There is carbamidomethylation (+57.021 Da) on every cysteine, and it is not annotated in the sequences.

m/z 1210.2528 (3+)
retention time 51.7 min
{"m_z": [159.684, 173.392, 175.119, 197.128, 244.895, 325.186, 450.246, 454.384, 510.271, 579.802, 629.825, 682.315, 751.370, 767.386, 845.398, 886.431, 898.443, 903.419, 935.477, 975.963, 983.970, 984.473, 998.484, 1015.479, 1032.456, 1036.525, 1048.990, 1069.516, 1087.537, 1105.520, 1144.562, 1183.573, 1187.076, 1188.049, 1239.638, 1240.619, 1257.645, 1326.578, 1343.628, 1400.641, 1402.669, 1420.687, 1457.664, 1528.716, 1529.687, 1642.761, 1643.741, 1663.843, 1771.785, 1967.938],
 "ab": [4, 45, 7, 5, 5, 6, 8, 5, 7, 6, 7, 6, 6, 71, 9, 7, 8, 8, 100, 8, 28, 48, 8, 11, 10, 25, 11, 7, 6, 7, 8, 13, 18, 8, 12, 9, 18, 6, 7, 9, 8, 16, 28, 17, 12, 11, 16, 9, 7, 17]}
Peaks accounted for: y1 (175.12) | y3 (450.25) | y6 (767.39) | y8 (935.48) | y9 (1036.53) | y10 (1183.57) | y11 (1343.63) | y12 (1400.64) | y13 (1457.66) | y14 (1528.72) | y15 (1642.76) | y18(2+) (983.97) | b8 (903.42) | b10 (1087.54) | b12 (1257.65) | b13 (1420.69) | y11-NH3 (1326.58) | b9-H2O (998.48) | b10-H2O (1069.52) | b12-H2O (1239.64) | b13-H2O (1402.67) | int. PV (197.13) | int. PVQ (325.19) | int. PVQNA (510.27) | y18(2+) isotope (984.47)
Call: IEFEGPETIAAVYLEPVQNAGGCFTPAPGYFQR
Estimated confidence: firm, 99%
Chemical formula: C166H242N40O50S
Calculated monoisotopic mass: 3627.7344 Da
Error: +0.6 ppm
Explained intensity: 65%
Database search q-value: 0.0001
Protein match: L-lysine--8-amino-7-oxononanoate transaminase (bioK1, A0A0D8FYE0)
Location: 207-239
Species: Ferrimicrobium acidiphilum
Order not fixed by the main ion series: I1-T8, I9-A10, A11-V12, L14-E15, P16-Q18, P26-A27, P28-Y30, F31-Q32

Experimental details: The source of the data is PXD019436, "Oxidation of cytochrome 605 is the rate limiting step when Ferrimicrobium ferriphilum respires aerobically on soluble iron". The material is from Ferrimicrobium acidiphilum DSM 19497. Conditions of this sample: run type: fraction series; strain: DSM 19497; material: cells; fraction: basic reverse phase fraction 02. The peptides come from proteins digested with trypsin. Measured on Orbitrap Fusion (HCD).